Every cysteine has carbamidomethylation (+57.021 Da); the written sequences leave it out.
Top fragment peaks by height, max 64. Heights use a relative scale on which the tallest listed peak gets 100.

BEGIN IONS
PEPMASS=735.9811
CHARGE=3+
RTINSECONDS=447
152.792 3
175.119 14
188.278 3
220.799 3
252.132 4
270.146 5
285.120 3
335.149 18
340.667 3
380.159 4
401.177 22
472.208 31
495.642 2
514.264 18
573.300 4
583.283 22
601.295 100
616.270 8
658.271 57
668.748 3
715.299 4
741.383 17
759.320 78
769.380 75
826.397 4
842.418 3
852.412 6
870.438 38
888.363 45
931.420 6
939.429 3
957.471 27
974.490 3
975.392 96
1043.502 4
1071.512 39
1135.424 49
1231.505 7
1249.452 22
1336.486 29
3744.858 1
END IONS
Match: REDLSPATSNCSETGEHCR
Probability: 99%
Alternatives: none
Mods: only the fixed ones | Chemical formula: C84H136N30O36S2 | Monoisotopic mass: 2204.9175 Da | Matched intensity: 95% | From protein: histidine kinase (SMACR_04951, A0A8S8ZZZ3) | Position in protein: 1215-1233 | Species: Sordaria macrospora | Order taken from the database: R1-D3, P6-A7, G15-E16
Peak identities:
ion	m/z
y1+	175.12
int(PAT-H2O)	252.13
int(PAT)	270.15
y2+	335.15
b6-H2O++	340.67
y6++	380.16
b3+	401.18
y3+	472.21
b4+	514.26
a5+	573.30
b5-H2O+	583.28
b5+	601.30
b11++	616.27
y5+	658.27
y11++	668.75
b13-H2O++	715.30
a7+	741.38
y6+	759.32
b7+	769.38
b8-H2O+	852.41
b8+	870.44
y7+	888.36
b9+	957.47
y8+	975.39
b10+	1071.51
y9+	1135.42
y10+	1249.45
y11+	1336.49

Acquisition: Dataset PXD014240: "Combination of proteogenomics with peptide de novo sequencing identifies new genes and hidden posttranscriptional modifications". The sample material stems from Sordaria macrospora. Experimental condition: strain: R19027 (wild type); genotype: wild type; genome: PRJNA391581; material: mycelium; time: 7 days; medium: BMM liquid medium; method: trypsin digestion, pH 8. Proteins were digested with trypsin.